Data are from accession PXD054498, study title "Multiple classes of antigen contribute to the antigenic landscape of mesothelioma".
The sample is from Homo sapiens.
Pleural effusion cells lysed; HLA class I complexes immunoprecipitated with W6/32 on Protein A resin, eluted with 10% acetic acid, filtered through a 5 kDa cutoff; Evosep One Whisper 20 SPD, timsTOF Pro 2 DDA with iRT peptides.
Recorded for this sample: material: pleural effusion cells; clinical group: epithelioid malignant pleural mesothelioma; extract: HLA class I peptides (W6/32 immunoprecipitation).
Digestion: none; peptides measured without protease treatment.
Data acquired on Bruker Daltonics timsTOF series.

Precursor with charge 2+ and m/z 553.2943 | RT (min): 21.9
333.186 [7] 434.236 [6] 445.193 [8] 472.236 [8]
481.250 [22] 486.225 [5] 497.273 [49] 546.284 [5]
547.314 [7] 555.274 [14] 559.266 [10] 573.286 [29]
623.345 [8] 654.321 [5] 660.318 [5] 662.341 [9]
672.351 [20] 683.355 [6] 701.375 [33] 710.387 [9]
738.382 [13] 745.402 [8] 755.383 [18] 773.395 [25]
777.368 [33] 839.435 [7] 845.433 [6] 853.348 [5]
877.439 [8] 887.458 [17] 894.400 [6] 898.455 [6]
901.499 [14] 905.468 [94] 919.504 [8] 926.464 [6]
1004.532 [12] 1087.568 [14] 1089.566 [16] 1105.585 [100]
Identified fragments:
333.186: y2
434.236: y3
445.193: int(DDLT)
472.236: int(KDDL)
547.314: y4
559.266: b5
662.341: y5
672.351: b6
745.402: a7
755.383: b7-18
773.395: b7
777.368: y6
887.458: y7-18
901.499: b8
905.468: y7
1004.532: y8
1105.585: p
What it could be: {"TVKDDLTKW": "99%"}
Modifications: none
Monoisotopic mass: 1104.5815 Da
Mass error: -6.8 ppm
Intensity explained: 58%
Cleavages seen: 8 of 8
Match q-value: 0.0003
Species: Homo sapiens
Observed mass: 1104.574 Da
Order not fixed by the main ion series: none